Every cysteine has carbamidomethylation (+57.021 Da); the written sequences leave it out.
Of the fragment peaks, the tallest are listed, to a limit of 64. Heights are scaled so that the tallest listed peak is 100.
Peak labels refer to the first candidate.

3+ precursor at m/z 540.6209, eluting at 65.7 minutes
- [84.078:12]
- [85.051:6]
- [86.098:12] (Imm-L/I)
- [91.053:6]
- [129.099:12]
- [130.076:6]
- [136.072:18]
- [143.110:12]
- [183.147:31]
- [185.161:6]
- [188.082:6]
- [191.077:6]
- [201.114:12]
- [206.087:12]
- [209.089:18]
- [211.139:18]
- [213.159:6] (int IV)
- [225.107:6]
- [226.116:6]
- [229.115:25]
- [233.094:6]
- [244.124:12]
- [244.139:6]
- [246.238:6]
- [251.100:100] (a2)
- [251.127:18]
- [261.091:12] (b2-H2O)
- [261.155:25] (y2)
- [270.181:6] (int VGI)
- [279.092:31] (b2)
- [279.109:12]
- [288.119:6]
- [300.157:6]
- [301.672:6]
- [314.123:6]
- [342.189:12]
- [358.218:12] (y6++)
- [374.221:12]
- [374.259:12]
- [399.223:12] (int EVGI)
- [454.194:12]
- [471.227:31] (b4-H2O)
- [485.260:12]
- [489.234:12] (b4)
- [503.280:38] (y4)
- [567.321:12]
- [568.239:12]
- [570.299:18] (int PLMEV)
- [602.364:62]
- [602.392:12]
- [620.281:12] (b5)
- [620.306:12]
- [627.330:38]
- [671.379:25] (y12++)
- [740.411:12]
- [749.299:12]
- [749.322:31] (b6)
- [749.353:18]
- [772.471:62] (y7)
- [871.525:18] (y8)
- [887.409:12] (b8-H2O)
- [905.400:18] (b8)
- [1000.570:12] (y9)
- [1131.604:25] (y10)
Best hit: DYPLMEVGIVELNK - confident, 99%
PTMs: none
Mass error: +8.2 ppm
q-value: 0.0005
Protein: Catalase (katA, P77872)
Position in protein: 288-301
Species: Helicobacter pylori

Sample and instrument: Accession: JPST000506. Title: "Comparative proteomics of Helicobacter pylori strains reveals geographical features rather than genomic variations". The study profiles the whole proteomes of 7 Helicobacter pylori strains by LC-MS/MS. It searches the data against a non-redundant tryptic peptide database built from 52 sequenced H. pylori genomes, so that strains without a sequenced genome can also be analysed. Strains are clustered by proteome profile and compared with genome-based clustering, and phosphorylation sites are identified. Recorded for this sample: organism: Helicobacter pylori. Enzyme: trypsin.